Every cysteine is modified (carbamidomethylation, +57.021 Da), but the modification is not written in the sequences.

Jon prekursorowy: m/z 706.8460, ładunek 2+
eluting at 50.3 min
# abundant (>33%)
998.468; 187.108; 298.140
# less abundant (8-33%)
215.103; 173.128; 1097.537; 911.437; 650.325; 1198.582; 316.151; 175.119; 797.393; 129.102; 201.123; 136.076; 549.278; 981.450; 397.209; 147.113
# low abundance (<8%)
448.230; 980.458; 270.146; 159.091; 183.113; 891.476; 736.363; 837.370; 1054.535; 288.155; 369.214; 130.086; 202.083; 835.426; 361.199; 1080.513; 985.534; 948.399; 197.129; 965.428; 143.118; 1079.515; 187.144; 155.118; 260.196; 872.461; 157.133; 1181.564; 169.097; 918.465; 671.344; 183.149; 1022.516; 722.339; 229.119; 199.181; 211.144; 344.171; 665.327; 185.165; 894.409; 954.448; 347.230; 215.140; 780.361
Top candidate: N[+0.9840]VTVSNFTTSWR
Confidence: 98%
Modifications: deamidation on N1
Calculated mass: 1411.6732 Da
Precursor error: +3.0 ppm
Explained intensity: 75%
Bonds covered: 10 of 11
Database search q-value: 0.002
Precursor neutral mass: 1411.677 Da
Annotated peaks: 159.091 (Imm-W), 173.128 (internal VT-CO), 175.119 (y1), 183.113 (internal VT-H2O), 187.108 (a2), 201.123 (internal VT), 202.083 (internal SN), 215.103 (b2), 288.155 (a3), 298.140 (b3-H2O), 316.151 (b3), 344.171 (y2-NH3), 361.199 (y2), 397.209 (b4-H2O), 448.230 (y3), 549.278 (y4), 650.325 (y5), 780.361 (y6-NH3), 797.393 (y6), 894.409 (y7-NH3), 911.437 (y7), 980.458 (y8-H2O), 981.450 (y8-NH3), 998.468 (y8), 1080.513 (y9-NH3), 1097.537 (y9), 1181.564 (y10-NH3), 1198.582 (y10)

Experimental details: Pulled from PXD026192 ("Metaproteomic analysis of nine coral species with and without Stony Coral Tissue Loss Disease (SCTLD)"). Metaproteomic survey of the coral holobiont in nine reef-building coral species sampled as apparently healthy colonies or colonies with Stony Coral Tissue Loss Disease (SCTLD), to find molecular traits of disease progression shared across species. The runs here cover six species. Experimental condition: organism: Meandrina meandrites; material: coral nubbin (tissue with skeleton). Enzymatic digestion was performed using trypsin. Note that the instrument was Orbitrap Fusion Lumos.